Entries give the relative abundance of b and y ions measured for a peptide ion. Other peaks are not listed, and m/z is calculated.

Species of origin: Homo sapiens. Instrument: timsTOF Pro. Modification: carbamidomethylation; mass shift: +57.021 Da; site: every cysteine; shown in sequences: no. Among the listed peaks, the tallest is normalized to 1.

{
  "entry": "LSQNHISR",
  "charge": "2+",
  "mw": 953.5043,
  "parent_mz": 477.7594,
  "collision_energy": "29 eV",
  "peak_mz": [262.151,375.235,443.225,512.294,580.284,626.337,693.368,754.395,841.427],
  "rel_int": [0.177,0.763,0.274,0.137,0.375,1.000,0.181,0.448,0.752],
  "annotation": ["y2","y3","b4","y4","b5","y5","b6","y6","y7"]
}

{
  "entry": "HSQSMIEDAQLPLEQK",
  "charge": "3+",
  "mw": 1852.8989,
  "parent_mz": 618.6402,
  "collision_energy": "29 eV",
  "peak_mz": [275.171,342.660,440.189,464.695,500.214,517.298,571.229,614.351,620.785,669.311,684.313,727.435,751.382,813.356,855.493,926.531,928.383,999.420,1041.557,1127.479,1170.600,1240.563],
  "rel_int": [0.296,0.153,0.030,0.495,0.292,0.266,1.000,0.482,0.312,0.030,0.322,0.249,0.086,0.332,0.199,0.163,0.754,0.189,0.289,0.156,0.066,0.199],
  "annotation": ["y2","b6++","b4","b8++","b9++","y4","b5","y5","b11++","b12++","b6","y6","y13++","b7","y7","y8","b8","b9","y9","b10","y10","b11"]
}

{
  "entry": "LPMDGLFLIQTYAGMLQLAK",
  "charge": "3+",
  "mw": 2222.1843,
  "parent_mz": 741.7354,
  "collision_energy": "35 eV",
  "peak_mz": [514.233,572.377,612.326,627.317,760.439,774.385,831.476,887.470,994.539,1000.554,1095.587,1223.645],
  "rel_int": [0.687,0.613,0.907,0.467,0.787,0.626,0.560,0.613,0.733,0.473,0.287,1.000],
  "annotation": ["b5","y5","y11++","b6","y7","b7","y8","b8","y9","b9","y10","y11"]
}

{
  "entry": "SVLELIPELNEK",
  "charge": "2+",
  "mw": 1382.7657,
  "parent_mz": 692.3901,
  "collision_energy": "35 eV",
  "peak_mz": [390.198,429.234,542.318,632.325,655.403,729.378,842.462,955.546,1084.589,1197.672],
  "rel_int": [0.175,0.310,0.392,0.213,0.194,1.000,0.489,0.403,0.205,0.172],
  "annotation": ["y3","b4","b5","y5","b6","y6","y7","y8","y9","y10"]
}

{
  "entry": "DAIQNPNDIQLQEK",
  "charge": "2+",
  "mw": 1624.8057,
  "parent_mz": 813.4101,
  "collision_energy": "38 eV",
  "peak_mz": [276.155,300.155,404.214,428.214,517.298,542.257,645.357,758.441,873.468,987.511,1084.563,1198.606,1326.665,1439.749],
  "rel_int": [0.933,0.616,1.000,0.549,0.274,0.335,0.396,0.305,0.567,0.683,0.878,0.506,0.518,0.281],
  "annotation": ["y2","b3","y3","b4","y4","b5","y5","y6","y7","y8","y9","y10","y11","y12"]
}

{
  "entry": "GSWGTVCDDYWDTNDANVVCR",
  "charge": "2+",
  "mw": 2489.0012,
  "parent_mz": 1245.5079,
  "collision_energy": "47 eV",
  "peak_mz": [335.150,434.218,533.286,588.278,718.366,833.393,863.335,947.436,1048.484,1163.511,1349.590,1442.532,1543.579],
  "rel_int": [0.531,0.434,0.692,0.776,1.000,0.545,0.587,0.427,0.594,0.273,0.692,0.273,0.350],
  "annotation": ["y2","y3","y4","b6","y6","y7","b8","y8","y9","y10","y11","b12","b13"]
}

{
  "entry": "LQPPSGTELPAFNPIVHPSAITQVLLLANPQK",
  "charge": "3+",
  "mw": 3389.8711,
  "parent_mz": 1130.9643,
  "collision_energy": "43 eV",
  "peak_mz": [242.150,339.203,372.224,523.287,580.309,681.357,810.399,865.502,896.556,899.978,923.483,948.504,1234.705,1355.768,1406.292,1478.319,1526.845,1575.371,1592.937],
  "rel_int": [0.847,1.000,0.577,0.405,0.417,0.423,0.319,0.368,0.313,0.503,0.301,0.613,0.356,0.448,0.546,0.221,0.307,0.638,0.141],
  "annotation": ["b2","b3","y3","b5","b6","b7","b8","y16++","y8","b17++","b9","b18++","y23++","y25++","y26++","y28++","y29++","y30++","y15"]
}

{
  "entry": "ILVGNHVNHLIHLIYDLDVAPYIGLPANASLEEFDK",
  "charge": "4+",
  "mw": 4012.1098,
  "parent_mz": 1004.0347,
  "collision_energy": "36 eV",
  "peak_mz": [262.140,538.251,610.793,667.293,667.335,674.386,695.846,867.409,882.446,938.447,984.537,1040.571,1090.105,1125.623,1220.579,1220.600,1255.681,1340.734],
  "rel_int": [0.771,0.748,0.969,0.389,0.725,0.840,0.809,0.557,1.000,0.771,0.595,0.824,0.443,0.443,0.908,0.069,0.580,0.076],
  "annotation": ["y2","y4","y11++","y5","y12++","b12++","y13++","y7","y16++","y8","b9","b18++","b19++","b20++","y11","y22++","b22++","b24++"]
}

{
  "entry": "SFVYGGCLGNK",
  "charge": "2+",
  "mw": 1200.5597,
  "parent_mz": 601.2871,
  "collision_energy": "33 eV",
  "peak_mz": [318.177,431.261,554.261,611.282,648.313,705.335,868.398,967.467,1055.462],
  "rel_int": [0.571,0.682,0.606,0.306,0.400,0.453,0.594,1.000,0.559],
  "annotation": ["y3","y4","b5","b6","y6","y7","y8","y9","b10"]
}

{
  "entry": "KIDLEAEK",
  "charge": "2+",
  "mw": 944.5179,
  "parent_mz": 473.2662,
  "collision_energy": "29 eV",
  "peak_mz": [347.193,470.297,476.235,589.319,599.340,670.377,704.346,799.420,817.430],
  "rel_int": [0.272,0.309,0.295,0.272,0.309,0.306,0.808,0.100,1.000],
  "annotation": ["y3","b4","y4","y5","b5","b6","y6","b7","y7"]
}